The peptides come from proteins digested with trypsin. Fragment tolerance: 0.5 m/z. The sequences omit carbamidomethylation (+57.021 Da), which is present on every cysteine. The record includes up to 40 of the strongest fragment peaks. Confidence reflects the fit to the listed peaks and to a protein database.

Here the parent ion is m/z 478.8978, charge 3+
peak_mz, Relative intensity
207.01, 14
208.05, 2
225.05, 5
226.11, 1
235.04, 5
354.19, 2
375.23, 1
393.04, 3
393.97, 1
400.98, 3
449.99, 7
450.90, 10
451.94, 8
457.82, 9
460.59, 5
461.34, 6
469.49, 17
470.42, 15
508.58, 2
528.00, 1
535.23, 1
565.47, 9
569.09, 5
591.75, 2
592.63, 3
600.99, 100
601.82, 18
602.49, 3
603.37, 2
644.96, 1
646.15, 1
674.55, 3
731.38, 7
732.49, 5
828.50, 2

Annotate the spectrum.
a2 (207.01) | b2 (235.04) | y10^3 (400.98) | y11^3 (449.99) | y7^2 (450.90) | b5 (535.23) | y9^2 (565.47) | y10^2 (600.99) | y11^2 (674.55)

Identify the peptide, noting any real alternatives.
SFANDDRHVM[+15.9949]VK [0.99]